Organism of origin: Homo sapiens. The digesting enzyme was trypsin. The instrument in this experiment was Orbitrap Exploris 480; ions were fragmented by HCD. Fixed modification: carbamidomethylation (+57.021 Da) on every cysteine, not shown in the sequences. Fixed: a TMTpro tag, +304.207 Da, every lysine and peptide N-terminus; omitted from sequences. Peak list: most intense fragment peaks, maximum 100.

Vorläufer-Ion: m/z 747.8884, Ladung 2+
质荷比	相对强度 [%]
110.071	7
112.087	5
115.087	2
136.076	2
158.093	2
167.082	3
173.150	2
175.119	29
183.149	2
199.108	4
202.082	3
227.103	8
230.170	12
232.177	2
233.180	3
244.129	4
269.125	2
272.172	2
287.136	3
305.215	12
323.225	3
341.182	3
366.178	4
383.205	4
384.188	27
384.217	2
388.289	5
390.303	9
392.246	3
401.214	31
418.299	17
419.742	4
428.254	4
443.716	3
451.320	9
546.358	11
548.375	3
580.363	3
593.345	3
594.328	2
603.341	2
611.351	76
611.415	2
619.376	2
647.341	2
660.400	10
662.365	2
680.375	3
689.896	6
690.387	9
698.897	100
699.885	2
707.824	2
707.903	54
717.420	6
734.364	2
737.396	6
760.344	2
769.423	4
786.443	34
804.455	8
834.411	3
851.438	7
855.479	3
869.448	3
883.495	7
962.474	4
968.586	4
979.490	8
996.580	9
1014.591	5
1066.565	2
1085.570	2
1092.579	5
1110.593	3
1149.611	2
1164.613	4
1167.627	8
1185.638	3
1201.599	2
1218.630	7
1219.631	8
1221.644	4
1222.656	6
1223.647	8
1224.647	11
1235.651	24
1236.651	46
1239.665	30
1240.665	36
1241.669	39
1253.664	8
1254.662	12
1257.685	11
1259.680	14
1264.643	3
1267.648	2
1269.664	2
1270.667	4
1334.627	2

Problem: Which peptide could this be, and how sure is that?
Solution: LQNGS[Phospho]PLPER
Confidence in the match: very high, 99%

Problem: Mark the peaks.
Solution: R-NH3 immonium 112.087 | y1-NH3 158.093 | y1 175.119 | int. PE-CO 199.108 | int. PE 227.103 | y2-NH3 287.136 | whole tag 305.215 | y3-H2O 383.205 | y3-NH3 384.188 | a1 390.303 | y3 401.214 | b1 418.299 | b2 546.358 | y5-H2O 593.345 | y5-NH3 594.328 | y5 611.351 | b3 660.400 | y6-H3PO4 680.375 | p-H3PO4++ 698.897 | b4 717.420 | y7-H3PO4 737.396 | y6-H2O 760.344 | b5-H3PO4 786.443 | y8-H3PO4 851.438 | b6-H3PO4 883.495 | y9-H3PO4 979.490 | b7-H3PO4 996.580

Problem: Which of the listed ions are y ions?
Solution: y1, y3 and y5.

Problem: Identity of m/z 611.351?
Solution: m/z: 611.351 | Ion: y5 | Description: the last 5 residues (PLPER), charge 1+